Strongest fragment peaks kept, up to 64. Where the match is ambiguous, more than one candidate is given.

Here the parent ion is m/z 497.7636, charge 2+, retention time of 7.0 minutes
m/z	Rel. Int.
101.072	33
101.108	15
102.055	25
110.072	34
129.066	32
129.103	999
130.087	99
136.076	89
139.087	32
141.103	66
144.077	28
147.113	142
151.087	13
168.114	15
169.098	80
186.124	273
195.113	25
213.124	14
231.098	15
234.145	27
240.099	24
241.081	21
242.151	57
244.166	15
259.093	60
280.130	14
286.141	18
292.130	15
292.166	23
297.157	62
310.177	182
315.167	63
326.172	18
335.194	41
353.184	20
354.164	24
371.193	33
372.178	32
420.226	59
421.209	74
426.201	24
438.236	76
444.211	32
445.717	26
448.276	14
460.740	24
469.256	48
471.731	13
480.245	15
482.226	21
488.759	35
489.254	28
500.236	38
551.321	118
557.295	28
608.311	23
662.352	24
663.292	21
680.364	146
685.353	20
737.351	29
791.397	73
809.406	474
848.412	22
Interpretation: GKEEIQYK
How sure: very high, 99%
Modifications: none; Mass error: -0.5 ppm; Intensity explained: 87%; Backbone bonds with an ion: 7 of 7; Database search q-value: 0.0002; Protein match: ADP/ATP translocase (PF3D7_1037300, Q8IJ34); Protein positions: 248-255; Precursor neutral mass: 993.513 Da
Ion assignments:
  101.072 imm(Q)
  101.108 imm(K)
  102.055 imm(E)
  129.103 y1-H2O
  130.087 y1-NH3
  136.076 imm(Y)
  147.113 y1
  168.114 b2-H2O
  169.098 b2-NH3
  186.124 b2
  231.098 EE-CO internal
  241.081 EE-H2O internal
  242.151 IQ internal
  259.093 EE internal
  292.130 QY internal
  292.166 y2-H2O
  297.157 b3-H2O
  310.177 y2
  315.167 b3
  353.184 EIQ-H2O internal
  354.164 EEI-H2O internal
  371.193 EIQ internal
  372.178 EEI internal
  420.226 y3-H2O
  421.209 y3-NH3
  426.201 b4-H2O
  438.236 y3
  444.211 b4
  460.740 y7-NH3++
  469.256 y7++
  488.759 precursor-H2O++
  489.254 precursor-NH3++
  500.236 EEIQ internal
  551.321 y4
  557.295 b5
  662.352 y5-H2O
  680.364 y5
  685.353 b6
  791.397 y6-H2O
  809.406 y6
  848.412 b7

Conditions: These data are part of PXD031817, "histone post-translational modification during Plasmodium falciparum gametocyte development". Sampled organism(s): Plasmodium falciparum 3D7. The sample: strain: 3D7; material: gametocytes; extract: acid-extracted histones, in-gel digest. The protease used was trypsin. Acquisition was done on Q Exactive Plus.